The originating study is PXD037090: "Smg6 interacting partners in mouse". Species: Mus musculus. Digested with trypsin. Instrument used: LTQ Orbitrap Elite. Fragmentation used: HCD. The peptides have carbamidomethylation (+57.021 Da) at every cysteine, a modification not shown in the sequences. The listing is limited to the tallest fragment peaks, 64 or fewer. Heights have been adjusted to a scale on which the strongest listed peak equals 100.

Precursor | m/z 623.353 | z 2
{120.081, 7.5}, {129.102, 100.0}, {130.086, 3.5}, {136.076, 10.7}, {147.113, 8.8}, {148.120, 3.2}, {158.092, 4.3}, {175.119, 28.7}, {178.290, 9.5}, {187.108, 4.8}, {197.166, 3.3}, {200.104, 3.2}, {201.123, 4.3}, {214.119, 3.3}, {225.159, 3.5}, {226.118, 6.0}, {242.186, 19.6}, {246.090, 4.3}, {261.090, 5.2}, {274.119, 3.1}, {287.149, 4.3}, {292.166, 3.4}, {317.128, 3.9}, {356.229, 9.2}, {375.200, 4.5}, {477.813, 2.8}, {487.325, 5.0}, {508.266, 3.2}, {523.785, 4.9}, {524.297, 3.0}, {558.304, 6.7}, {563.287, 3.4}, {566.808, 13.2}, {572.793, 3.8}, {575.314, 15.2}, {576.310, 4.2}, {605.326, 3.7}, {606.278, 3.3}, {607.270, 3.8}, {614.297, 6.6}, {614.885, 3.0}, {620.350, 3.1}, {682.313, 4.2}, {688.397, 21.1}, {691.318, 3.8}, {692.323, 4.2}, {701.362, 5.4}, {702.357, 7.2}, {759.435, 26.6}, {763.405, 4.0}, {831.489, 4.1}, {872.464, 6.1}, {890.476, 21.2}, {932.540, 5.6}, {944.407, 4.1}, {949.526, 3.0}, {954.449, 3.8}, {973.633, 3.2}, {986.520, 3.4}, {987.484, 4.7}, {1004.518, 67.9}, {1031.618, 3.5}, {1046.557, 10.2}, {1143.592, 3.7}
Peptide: LKNMALSIAER, secure, 99%
PTMs: none
Elemental formula: C53H96N16O16S
Explained intensity: 46%
Bonds covered: 8 of 10
Protein: Nuclear pore complex protein Nup93 (Nup93, Q8BJ71)
Location: 663-673
Residues the ladder does not order: S7-I8, A9-E10
Peak annotations:
1004.518 y(9)
175.119 y(1)
759.435 y(7)
890.476 y(8)
688.397 y(6)
242.186 b(2)
575.314 y(5)
566.808 y(10)^2+
356.229 b(3)
558.304 b(5)
872.464 y(8)-H2O
987.484 y(9)-NH3
375.200 y(3)
158.092 y(1)-NH3
201.123 internal LS
246.090 internal NM
317.128 internal NMA
225.159 b(2)-NH3